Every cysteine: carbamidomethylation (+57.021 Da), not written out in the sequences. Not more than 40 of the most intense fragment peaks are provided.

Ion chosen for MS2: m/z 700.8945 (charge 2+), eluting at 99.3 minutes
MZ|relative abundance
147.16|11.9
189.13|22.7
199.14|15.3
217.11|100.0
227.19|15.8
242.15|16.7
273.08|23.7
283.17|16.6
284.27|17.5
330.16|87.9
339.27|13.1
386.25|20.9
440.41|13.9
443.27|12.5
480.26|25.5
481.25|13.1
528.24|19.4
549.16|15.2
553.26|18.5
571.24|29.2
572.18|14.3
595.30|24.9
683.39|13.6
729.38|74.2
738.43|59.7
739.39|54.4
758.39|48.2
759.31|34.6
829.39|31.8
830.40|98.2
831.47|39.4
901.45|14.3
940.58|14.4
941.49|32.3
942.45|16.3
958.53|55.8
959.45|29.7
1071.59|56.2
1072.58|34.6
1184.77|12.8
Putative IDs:
* SEILQTPIQLMK, 0.50
* SEILQTPLQLMK, 0.50
I/L variants: identical fragment masses.
Observed mass: 1399.774 Da
Peaks accounted for (best match): 147.16 -> y1, 189.13 -> a2, 199.14 -> b2-H2O, 217.11 -> b2, 330.16 -> b3, 443.27 -> b4, 480.26 -> y8 2+, 553.26 -> b5-H2O, 571.24 -> b5, 572.18 -> b5 iso1, 729.38 -> y6, 830.40 -> y7, 831.47 -> y7 iso1, 940.58 -> y8-H2O, 941.49 -> y8-NH3, 942.45 -> y8-NH3 iso1, 958.53 -> y8, 959.45 -> y8 iso1, 1071.59 -> y9, 1072.58 -> y9 iso1, 1184.77 -> y10

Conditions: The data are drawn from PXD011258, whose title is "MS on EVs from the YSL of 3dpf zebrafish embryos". The sample under study is from Danio rerio. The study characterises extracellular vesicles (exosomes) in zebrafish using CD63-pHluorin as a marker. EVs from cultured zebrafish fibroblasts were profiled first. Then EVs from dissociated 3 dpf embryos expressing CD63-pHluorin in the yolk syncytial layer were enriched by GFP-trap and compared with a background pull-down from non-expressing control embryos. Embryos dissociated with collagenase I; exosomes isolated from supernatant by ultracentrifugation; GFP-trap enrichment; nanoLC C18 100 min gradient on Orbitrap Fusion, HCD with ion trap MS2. Experimental condition: material: extracellular vesicles. The enzyme used for digestion was trypsin. The mass spectrometer used was LTQ Orbitrap, with HCD as the fragmentation method. MS2 resolution: low (0.5 m/z tolerance).